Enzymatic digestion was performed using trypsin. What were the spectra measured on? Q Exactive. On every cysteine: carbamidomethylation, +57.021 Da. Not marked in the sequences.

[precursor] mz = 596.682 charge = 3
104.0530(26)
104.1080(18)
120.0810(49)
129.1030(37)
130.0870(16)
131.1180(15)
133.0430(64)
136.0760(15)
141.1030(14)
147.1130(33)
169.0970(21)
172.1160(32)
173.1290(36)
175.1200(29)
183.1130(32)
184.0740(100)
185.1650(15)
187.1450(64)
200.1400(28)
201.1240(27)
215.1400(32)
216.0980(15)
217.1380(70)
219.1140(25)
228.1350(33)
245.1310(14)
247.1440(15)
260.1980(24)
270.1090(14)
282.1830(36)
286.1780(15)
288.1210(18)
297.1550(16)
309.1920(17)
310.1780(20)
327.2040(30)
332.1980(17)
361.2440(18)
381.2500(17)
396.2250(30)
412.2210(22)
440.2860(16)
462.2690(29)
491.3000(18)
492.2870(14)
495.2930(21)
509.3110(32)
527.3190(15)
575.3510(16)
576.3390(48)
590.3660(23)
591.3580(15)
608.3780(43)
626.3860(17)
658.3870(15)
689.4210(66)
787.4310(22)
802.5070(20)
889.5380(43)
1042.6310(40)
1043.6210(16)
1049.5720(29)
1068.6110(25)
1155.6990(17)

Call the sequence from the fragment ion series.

Neutral mass 1787.024 Da (precursor m/z 596.682, 3+).

Take water plus a proton (19.018) as the start and read the y series from the C-terminus:
y1 147.1130: +128.0952 = K
y2 260.1980: +113.0850 = L/I
y3 361.2440: +101.0460 = T
y5 576.3390: +215.0950 = possibly N + T, or Q + S (order not shown)
y6 689.4210: +113.0820 = L/I
y7 802.5070: +113.0860 = L/I
y8 889.5380: +87.0310 = S
y9 1049.5720: +160.0340 = C(+57.02)
From the end of the y ladder to the whole peptide (MH+): 738.46 = residues left unassigned

b series read N-terminus first; origin at a proton (1.007):
b2 228.1350: +227.1277 = possibly A + R, or L/I + N, or Q + V (order not shown)
b3 327.2040: +99.0690 = V
b4 440.2860: +113.0820 = L/I
b5 527.3190: +87.0330 = S
b6 626.3860: +99.0670 = V

From b 626.3860, y 1049.5720 and the neutral mass: 113.08 = L/I

Partial sequence: <227.1277>VLSVLCSLL<215.0950>TLK. I and L are not distinguished.

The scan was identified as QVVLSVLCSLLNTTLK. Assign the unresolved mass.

QV accounts for the 227.1277 gap (calc. 227.127).
NT accounts for the 215.0950 gap (calc. 215.091).
Its calculated mass is 1787.023 Da, and the precursor gives 1787.024.

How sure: almost certain, 99%
Assigned peaks:
* 129.1030 = y1-H2O
* 130.0870 = y1-NH3
* 133.0430 = imm(C(cam))
* 147.1130 = y1
* 200.1400 = a2
* 228.1350 = b2
* 260.1980 = y2
* 309.1920 = b3-H2O
* 310.1780 = b3-NH3
* 327.2040 = b3
* 361.2440 = y3
* 440.2860 = b4
* 509.3110 = b5-H2O
* 527.3190 = b5
* 576.3390 = y5
* 608.3780 = b6-H2O
* 626.3860 = b6
* 689.4210 = y6
* 802.5070 = y7
* 889.5380 = y8
* 1049.5720 = y9